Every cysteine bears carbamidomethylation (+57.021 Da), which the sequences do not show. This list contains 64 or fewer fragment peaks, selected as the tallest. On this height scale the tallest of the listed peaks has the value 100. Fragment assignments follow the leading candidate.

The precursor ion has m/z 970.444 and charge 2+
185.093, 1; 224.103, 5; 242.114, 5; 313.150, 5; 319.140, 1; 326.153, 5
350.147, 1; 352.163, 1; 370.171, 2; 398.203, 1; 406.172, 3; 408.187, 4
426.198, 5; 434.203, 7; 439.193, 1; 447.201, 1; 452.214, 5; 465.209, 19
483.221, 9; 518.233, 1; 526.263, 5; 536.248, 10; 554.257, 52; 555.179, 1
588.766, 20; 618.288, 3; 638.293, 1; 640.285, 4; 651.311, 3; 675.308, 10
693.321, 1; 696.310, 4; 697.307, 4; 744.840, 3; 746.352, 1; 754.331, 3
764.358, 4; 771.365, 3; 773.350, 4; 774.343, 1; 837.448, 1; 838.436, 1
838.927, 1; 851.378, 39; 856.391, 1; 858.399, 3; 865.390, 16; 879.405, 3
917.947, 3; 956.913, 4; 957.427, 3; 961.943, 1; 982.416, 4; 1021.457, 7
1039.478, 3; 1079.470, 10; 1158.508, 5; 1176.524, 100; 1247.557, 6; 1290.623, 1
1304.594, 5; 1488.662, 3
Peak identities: 185.09: int. PS; 224.10: int. PSG-H2O; 242.11: int. PSG; 313.15: int. PSGA; 319.14: y2; 326.15: int. PPM; 406.17: y3; 426.20: int. PSGPS; 434.20: b5-H2O; 452.21: b5; 483.22: int. PSGPSG; 588.77: y11++; 618.29: b7-H2O; 640.29: y5; 675.31: b8-H2O; 693.32: b8; 696.31: y14++; 697.31: y6; 744.84: y15++; 746.35: b9-H2O; 754.33: y7; 764.36: b9; 773.35: y16++; 851.38: y8; 856.39: y18-H2O++; 865.39: y18++; 982.42: y9; 1079.47: y10; 1158.51: y11-H2O; 1176.52: y11; 1247.56: y12; 1304.59: y13; 1488.66: y15
Interpretation: [-17.0265]-QVPSGPSGAPPMPGGPHSYH (prob. 99%)
Modifications: cyclisation to pyroglutamate on the N-terminus; Formula: C86H122N24O26S; Matched intensity: 68%; Cleavages seen: 15 of 19; Source protein: MAPK-interacting and spindle-stabilizing protein-like (MAPK1IP1L, Q8NDC0); Location: 226-245

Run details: Species: Homo sapiens. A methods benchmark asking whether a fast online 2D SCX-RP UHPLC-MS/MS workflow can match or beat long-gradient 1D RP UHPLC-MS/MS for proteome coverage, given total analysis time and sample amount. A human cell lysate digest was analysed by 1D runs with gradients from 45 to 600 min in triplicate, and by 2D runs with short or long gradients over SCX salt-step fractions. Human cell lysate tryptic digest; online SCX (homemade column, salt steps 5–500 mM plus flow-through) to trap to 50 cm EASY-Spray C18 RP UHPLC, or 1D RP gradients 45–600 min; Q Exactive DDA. Experimental condition: run type: fraction series; material: cell lysate tryptic digest; method: 2D SCX-RP UHPLC-MS/MS, long gradients; fraction: SCX 100 mM salt step. Peptides were fragmented with HCD.